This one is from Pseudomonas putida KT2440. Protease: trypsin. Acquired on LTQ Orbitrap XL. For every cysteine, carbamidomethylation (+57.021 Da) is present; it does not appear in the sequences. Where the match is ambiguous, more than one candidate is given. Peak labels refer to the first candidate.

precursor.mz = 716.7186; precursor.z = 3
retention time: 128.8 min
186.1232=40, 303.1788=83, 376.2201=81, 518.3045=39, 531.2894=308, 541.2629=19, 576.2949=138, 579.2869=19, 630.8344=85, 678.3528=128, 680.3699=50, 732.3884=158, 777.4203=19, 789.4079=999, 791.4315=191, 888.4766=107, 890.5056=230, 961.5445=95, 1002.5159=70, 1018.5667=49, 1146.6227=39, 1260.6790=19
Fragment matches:
y4	376.2201
y6 +AE	576.2949
y8 +GV	732.3884
y9 +G	789.4079
y10 +V	888.4766
y11 +N	1002.5159
b6	579.2869
b7 +V	678.3528
b8 +L	791.4315
b9 +V	890.5056
b10 +A	961.5445
b11 +G	1018.5667
b12 +Q	1146.6227
b13 +N	1260.6790
b13++	630.8344
b14++ +V	680.3699
Candidate: IGGDVHVLVAGQNVGGVAESAAK, near certain, 99%
Calculated mass: 2147.1335 Da | Error: +0.2 ppm | Share of listed intensity explained: 83% | From protein: Electron transfer flavoprotein subunit alpha (etfA, Q88F97) | Neutral mass: 2147.134 Da | Residues the ladder does not order: I1-H6, G16-V17, A18-E19, S20-K23